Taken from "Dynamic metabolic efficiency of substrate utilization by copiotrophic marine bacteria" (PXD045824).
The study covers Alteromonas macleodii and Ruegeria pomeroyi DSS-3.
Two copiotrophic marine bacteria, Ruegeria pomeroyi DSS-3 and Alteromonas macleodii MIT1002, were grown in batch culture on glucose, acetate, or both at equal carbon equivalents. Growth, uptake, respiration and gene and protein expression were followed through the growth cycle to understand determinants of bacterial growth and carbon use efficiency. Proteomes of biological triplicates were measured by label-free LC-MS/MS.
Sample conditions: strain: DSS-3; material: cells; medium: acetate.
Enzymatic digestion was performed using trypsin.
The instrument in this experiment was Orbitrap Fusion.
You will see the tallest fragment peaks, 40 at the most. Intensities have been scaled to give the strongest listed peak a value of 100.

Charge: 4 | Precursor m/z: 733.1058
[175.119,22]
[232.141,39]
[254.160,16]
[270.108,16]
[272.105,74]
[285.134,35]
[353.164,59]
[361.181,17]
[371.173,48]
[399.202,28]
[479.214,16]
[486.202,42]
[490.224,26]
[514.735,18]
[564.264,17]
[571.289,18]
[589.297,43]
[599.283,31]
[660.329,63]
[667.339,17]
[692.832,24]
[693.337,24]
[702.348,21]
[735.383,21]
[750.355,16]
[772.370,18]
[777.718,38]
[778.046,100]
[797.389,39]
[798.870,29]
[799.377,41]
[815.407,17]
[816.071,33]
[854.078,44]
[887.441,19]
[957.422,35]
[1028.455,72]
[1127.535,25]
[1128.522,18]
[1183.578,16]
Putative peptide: C(pyrocam)KVDLPRPQQQPDGSLVAC(cam)HAVEEGR
Probability correct: 75%
Other contenders: something else (prob. 25%)
Neutral mass: 2928.394 Da
Assignments: 175.12 is y1; 232.14 is y2; 254.16 is internal-PR; 270.11 is internal-PDG; 272.11 is b2; 353.16 is b3-H2O; 361.18 is y3; 371.17 is b3; 399.20 is y7(2+); 479.21 is y8(2+); 486.20 is b4; 490.22 is y4; 514.74 is y9(2+); 564.26 is y10(2+); 571.29 is y5-H2O; 589.30 is y5; 599.28 is b5; 660.33 is y6; 667.34 is b11(2+); 692.83 is y13(2+); 693.34 is y19(3+); 750.36 is y14(2+); 777.72 is y21(3+); 778.05 is y21(3+) isotope; 797.39 is y7; 798.87 is y15(2+); 799.38 is y15(2+) isotope; 815.41 is y22(3+); 957.42 is y8; 1028.46 is y9; 1127.54 is y10